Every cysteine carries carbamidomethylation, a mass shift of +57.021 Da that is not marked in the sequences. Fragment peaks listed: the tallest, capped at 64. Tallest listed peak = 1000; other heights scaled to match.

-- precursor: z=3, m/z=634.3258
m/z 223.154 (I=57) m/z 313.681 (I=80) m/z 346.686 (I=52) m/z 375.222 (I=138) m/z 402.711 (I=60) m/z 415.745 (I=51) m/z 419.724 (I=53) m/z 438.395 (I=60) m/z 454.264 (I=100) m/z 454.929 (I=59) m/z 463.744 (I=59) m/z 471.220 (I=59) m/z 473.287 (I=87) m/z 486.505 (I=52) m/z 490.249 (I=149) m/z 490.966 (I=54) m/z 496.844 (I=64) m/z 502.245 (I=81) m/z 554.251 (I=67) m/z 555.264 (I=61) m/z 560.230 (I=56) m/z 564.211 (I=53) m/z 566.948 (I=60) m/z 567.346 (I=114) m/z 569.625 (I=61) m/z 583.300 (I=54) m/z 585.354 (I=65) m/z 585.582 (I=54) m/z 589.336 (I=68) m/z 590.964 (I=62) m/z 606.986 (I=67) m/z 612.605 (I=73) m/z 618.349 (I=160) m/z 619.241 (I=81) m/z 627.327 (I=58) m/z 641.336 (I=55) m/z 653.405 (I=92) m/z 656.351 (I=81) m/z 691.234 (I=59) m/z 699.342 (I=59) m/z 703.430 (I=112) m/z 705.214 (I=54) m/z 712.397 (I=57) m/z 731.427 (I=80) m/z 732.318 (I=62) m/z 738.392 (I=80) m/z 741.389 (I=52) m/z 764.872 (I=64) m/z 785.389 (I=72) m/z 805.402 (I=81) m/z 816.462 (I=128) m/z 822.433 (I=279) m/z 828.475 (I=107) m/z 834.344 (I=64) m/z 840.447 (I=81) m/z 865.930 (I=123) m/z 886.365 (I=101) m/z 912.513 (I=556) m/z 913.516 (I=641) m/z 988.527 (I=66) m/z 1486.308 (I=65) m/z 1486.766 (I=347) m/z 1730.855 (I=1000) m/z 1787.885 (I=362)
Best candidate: LGPM[+15.9949]STELNNPLKDIDK
Certainty: confident
Molecular formula: C81H137N21O29S
Theoretical neutral mass: 1899.9612 Da
Precursor mass error: -2.9 ppm
Matched intensity: 38%
Bonds covered: 9 of 16
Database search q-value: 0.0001
Precursor neutral mass: 1899.956 Da
Fragment assignments:
m/z 223.154 (I=57)[unassigned] m/z 313.681 (I=80)[unassigned] m/z 346.686 (I=52)[unassigned] m/z 375.222 (I=138)[y3+] m/z 402.711 (I=60)[unassigned] m/z 415.745 (I=51)[unassigned] m/z 419.724 (I=53)[unassigned] m/z 438.395 (I=60)[unassigned] m/z 454.264 (I=100)[internal PLKD] m/z 454.929 (I=59)[unassigned] m/z 463.744 (I=59)[unassigned] m/z 471.220 (I=59)[internal ELNN] m/z 473.287 (I=87)[unassigned] m/z 486.505 (I=52)[unassigned] m/z 490.249 (I=149)[y4+] m/z 490.966 (I=54)[unassigned] m/z 496.844 (I=64)[unassigned] m/z 502.245 (I=81)[unassigned] m/z 554.251 (I=67)[unassigned] m/z 555.264 (I=61)[unassigned] m/z 560.230 (I=56)[unassigned] m/z 564.211 (I=53)[unassigned] m/z 566.948 (I=60)[unassigned] m/z 567.346 (I=114)[internal PLKDI] m/z 569.625 (I=61)[unassigned] m/z 583.300 (I=54)[unassigned] m/z 585.354 (I=65)[unassigned] m/z 585.582 (I=54)[unassigned] m/z 589.336 (I=68)[unassigned] m/z 590.964 (I=62)[unassigned] m/z 606.986 (I=67)[unassigned] m/z 612.605 (I=73)[unassigned] m/z 618.349 (I=160)[y5+] m/z 619.241 (I=81)[unassigned] m/z 627.327 (I=58)[unassigned] m/z 641.336 (I=55)[y11-NH3++] m/z 653.405 (I=92)[unassigned] m/z 656.351 (I=81)[unassigned] m/z 691.234 (I=59)[unassigned] m/z 699.342 (I=59)[unassigned] m/z 703.430 (I=112)[unassigned] m/z 705.214 (I=54)[unassigned] m/z 712.397 (I=57)[unassigned] m/z 731.427 (I=80)[y6+] m/z 732.318 (I=62)[b7+] m/z 738.392 (I=80)[unassigned] m/z 741.389 (I=52)[unassigned] m/z 764.872 (I=64)[unassigned] m/z 785.389 (I=72)[unassigned] m/z 805.402 (I=81)[unassigned] m/z 816.462 (I=128)[unassigned] m/z 822.433 (I=279)[unassigned] m/z 828.475 (I=107)[y7+] m/z 834.344 (I=64)[unassigned] m/z 840.447 (I=81)[unassigned] m/z 865.930 (I=123)[y15++] m/z 886.365 (I=101)[unassigned] m/z 912.513 (I=556)[unassigned] m/z 913.516 (I=641)[unassigned] m/z 988.527 (I=66)[unassigned] m/z 1486.308 (I=65)[unassigned] m/z 1486.766 (I=347)[y13+] m/z 1730.855 (I=1000)[y15+] m/z 1787.885 (I=362)[y16+]

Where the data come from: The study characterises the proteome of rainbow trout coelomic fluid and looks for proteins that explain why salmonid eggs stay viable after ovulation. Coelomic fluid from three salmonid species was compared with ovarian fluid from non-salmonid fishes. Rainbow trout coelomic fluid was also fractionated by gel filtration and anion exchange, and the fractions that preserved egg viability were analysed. For digestion, trypsin was used. Instrument | timsTOF Pro.